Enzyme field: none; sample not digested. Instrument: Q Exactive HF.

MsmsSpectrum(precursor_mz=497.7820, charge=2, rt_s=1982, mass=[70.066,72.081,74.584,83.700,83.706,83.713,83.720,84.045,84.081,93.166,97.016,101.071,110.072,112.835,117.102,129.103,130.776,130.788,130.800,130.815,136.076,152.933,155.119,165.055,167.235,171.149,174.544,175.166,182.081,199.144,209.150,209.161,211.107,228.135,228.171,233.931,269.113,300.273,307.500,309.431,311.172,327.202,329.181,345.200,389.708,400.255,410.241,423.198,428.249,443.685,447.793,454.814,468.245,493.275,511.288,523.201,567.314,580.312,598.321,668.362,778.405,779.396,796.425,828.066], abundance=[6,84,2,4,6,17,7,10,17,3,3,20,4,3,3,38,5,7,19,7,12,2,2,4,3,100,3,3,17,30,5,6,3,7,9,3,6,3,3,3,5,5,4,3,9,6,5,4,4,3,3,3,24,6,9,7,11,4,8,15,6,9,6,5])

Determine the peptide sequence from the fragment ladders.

The neutral mass is 993.549 Da for the 2+ precursor at m/z 497.7820.

From a start of water plus a proton (19.018), the y ions read from the C-terminal end:
y1 182.081: +163.063 = Y
y2 269.113: +87.032 = S
y4 468.245: +199.132 = tentatively A + K, order unknown
y5 567.314: +99.069 = V
y6 668.362: +101.048 = T
y7 796.425: +128.063 = Q
Step from the last y ion to MH+: 198.13 = maybe V + V

b ladder (N-terminus first), start = proton (1.007):
b2 199.144: +198.137 = maybe V + V
b3 327.202: +128.058 = Q
b4 428.249: +101.047 = T

Together the steps give <gap 198.137>QTV<gap 199.132>SY, with each open stretch written as its mass.

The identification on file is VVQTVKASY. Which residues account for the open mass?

VV weighs 198.137, for the gap of 198.137.
KA weighs 199.132, for the gap of 199.132.
The whole peptide comes to 993.549 Da, against 993.549 measured.

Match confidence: very high
Fragment ions: 182.081: y1; 269.113: y2; 468.245: y4; 567.314: y5; 668.362: y6; 796.425: y7; 199.144: b2; 327.202: b3; 428.249: b4; 778.405: y7-H2O; 779.396: y7-NH3; 389.708: y7-H2O++; 410.241: b4-H2O; 171.149: a2; 400.255: a4; 228.135: int VQ; 228.171: int VK; 311.172: int VQT-H2O; 329.181: int VQT; 72.081: imm(V); 84.045: imm(Q-NH3); 84.081: imm(K-NH3); 101.071: imm(Q); 136.076: imm(Y)